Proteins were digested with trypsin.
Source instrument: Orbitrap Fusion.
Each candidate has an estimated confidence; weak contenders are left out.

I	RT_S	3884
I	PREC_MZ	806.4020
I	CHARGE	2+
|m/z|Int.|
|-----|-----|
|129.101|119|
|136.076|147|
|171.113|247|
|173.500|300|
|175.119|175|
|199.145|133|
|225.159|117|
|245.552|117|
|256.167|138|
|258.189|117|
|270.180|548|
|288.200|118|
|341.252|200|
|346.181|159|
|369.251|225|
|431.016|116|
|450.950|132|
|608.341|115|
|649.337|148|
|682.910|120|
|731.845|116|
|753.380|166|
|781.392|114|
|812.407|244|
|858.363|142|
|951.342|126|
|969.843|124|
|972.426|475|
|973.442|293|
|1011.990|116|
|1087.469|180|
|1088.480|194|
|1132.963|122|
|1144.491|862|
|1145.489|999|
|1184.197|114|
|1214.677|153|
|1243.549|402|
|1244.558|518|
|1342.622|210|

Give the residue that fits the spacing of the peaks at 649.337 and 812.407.
Taking the difference yields 163.070, in agreement with tyrosine (Y), residue mass 163.063.

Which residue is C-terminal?
Arginine [R].

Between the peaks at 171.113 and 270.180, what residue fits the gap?
They sit 99.067 apart, and that matches valine (V) (residue mass 99.068).

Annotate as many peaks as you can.
175.119: y1 | 346.181: y3 | 649.337: y6 | 812.407: y7 | 972.426: y8 | 1087.469: y9 | 1144.491: y10 | 1243.549: y11 | 1342.622: y12 | 171.113: b2 | 270.180: b3 | 369.251: b4 | 341.252: a4 | 199.145: int VV | 256.167: int GVV | 136.076: imm(Y) | 1088.480: y9 isotope | 1145.489: y10 isotope | 1244.558: y11 isotope

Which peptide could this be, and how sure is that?
IGVVVGN(+0.98)C(+57.02)YGFVGNR
Certainty: 0.99

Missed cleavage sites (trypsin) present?
It has none.

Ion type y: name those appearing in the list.
y1, y3, y6, y7, y8, y9, y10, y11 and y12.

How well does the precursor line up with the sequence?
The mass error is +1.2 ppm, as the calculated m/z is 806.4010.